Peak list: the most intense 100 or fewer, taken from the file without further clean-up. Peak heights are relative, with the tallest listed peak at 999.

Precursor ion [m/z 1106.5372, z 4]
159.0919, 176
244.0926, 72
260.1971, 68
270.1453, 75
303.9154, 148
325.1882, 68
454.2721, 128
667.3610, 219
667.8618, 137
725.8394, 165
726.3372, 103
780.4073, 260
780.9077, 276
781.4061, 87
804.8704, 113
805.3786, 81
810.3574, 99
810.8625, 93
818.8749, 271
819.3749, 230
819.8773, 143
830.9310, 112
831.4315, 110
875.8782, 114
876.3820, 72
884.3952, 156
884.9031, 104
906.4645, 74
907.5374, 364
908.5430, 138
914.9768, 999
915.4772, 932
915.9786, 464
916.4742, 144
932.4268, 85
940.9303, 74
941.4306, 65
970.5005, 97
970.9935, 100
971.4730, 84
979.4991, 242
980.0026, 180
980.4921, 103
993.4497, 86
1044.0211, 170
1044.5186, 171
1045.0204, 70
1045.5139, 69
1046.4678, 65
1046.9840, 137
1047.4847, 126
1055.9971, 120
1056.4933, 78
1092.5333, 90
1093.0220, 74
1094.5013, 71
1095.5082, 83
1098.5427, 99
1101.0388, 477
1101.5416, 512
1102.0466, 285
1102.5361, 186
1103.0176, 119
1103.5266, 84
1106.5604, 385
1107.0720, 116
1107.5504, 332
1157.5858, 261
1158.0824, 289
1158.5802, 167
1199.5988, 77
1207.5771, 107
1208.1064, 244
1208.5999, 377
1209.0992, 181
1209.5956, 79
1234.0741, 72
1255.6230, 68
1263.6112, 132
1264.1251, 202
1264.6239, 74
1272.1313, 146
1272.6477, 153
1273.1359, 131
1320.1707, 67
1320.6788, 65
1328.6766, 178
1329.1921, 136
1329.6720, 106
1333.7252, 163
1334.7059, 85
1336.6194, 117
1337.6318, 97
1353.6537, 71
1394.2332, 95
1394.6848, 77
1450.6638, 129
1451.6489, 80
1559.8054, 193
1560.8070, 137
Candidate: YQGPRDFETLENWMLQTLNEEPATPEPEAEPPRAPELK 0.99
Modifications: none; Elemental formula: C196H296N50O65S; Monoisotopic mass: 4422.1114 Da; Precursor error: +1.9 ppm; Explained intensity: 79%; Backbone bonds with an ion: 19 of 37; Neutral mass: 4422.120 Da; Order taken from the database: Y1-E8, P22-A23, P25-E26, P27-E30, P31-E36, L37-K38
Fragment assignments: 159.0919 imm. W | 244.0926 EN internal | 260.1971 y2 | 270.1453 PAT internal | 454.2721 y8^2+ | 667.3610 y12^2+ | 667.8618 y12^2+ iso1 | 725.8394 b12^2+ | 726.3372 b12^2+ iso1 | 780.4073 y14^2+ | 780.9077 y14^2+ iso1 | 781.4061 y14^2+ iso2 | 810.3574 b13-17^2+ | 810.8625 b13-17^2+ iso1 | 818.8749 b13^2+ | 819.3749 b13^2+ iso1 | 819.8773 b13^2+ iso2 | 830.9310 y15^2+ | 831.4315 y15^2+ iso1 | 875.8782 b14-17^2+ | 876.3820 b14-17^2+ iso1 | 884.3952 b14^2+ | 884.9031 b14^2+ iso1 | 907.5374 y8 | 908.5430 y8 iso1 | 914.9768 y17^2+ | 915.4772 y17^2+ iso1 | 915.9786 y17^2+ iso2 | 916.4742 y17^2+ iso3 | 932.4268 b15-17^2+ | 940.9303 b15^2+ | 941.4306 b15^2+ iso1 | 970.5005 y18-18^2+ | 970.9935 y18-18^2+ iso1 | 979.4991 y18^2+ | 980.0026 y18^2+ iso1 | 993.4497 b8 | 1044.0211 y19^2+ | 1044.5186 y19^2+ iso1 | 1045.0204 y19^2+ iso2 | 1045.5139 y19^2+ iso3 | 1046.9840 b17-17^2+ | 1047.4847 b17-17^2+ iso1 | 1092.5333 y20-17^2+ | 1094.5013 b9 | 1095.5082 b9 iso1 | 1101.0388 y20^2+ | 1101.5416 y20^2+ iso1 | 1102.0466 y20^2+ iso2 | 1103.0176 b18-18^2+ | 1103.5266 b18-18^2+ iso1 | 1157.5858 y21^2+ | 1158.0824 y21^2+ iso1 | 1158.5802 y21^2+ iso2 | 1199.5988 y22-17^2+ | 1207.5771 b10 | 1208.1064 y22^2+ | 1208.5999 y22^2+ iso1 | 1209.0992 y22^2+ iso2 | 1209.5956 y22^2+ iso3 | 1263.6112 y23-17^2+ | 1272.1313 y23^2+ | 1320.1707 y24-17^2+ | 1320.6788 y24-17^2+ iso1 | 1328.6766 y24^2+ | 1333.7252 y12 | 1336.6194 b11 | 1337.6318 b11 iso1 | 1450.6638 b12 | 1559.8054 y14 | 1560.8070 y14 iso1

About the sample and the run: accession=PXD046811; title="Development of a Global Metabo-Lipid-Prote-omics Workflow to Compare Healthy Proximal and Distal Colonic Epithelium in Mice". organism=Mus musculus. The sample: genotype: wild type; health: healthy. enzyme=trypsin. Fragmentation: HCD; instrument: Q Exactive HF-X.